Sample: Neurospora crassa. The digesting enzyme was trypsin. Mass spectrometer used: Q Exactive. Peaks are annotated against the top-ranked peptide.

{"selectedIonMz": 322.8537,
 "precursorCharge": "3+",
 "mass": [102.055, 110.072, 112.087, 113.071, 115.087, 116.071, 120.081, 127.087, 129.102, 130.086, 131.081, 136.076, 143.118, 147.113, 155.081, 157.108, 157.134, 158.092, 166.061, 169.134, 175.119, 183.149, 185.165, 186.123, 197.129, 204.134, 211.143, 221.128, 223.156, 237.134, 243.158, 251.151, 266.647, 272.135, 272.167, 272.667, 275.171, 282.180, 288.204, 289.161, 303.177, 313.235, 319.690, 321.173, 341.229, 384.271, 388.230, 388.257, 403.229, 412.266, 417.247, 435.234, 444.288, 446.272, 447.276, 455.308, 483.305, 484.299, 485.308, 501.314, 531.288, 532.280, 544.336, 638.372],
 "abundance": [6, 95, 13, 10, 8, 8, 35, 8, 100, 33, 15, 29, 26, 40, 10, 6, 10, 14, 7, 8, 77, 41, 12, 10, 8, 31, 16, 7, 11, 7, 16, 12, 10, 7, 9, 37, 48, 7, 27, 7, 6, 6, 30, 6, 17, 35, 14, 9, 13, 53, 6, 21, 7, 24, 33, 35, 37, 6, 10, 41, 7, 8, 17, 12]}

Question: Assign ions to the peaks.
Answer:
* 110.072 = imm H
* 112.087 = imm R-NH3
* 131.081 = a2
* 157.108 = y1-H2O
* 158.092 = y1-NH3
* 175.119 = y1
* 272.135 = y2-NH3
* 289.161 = y2
* 319.690 = y5^2+
* 388.230 = y3
* 483.305 = y4-H2O
* 501.314 = y4
* 638.372 = y5

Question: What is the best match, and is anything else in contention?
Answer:
#1 GTAVHLVNR (99%)

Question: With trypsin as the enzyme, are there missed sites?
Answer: No missed cleavages.

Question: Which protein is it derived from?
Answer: Cell wall biogenesis protein phosphatase Ssd1 (gul-1, Q1K842), residues 802 to 810.

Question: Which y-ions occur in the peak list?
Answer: y1, y2, y3, y4 and y5.

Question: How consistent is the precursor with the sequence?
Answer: Theory gives m/z 322.8542; the error is then -1.4 ppm.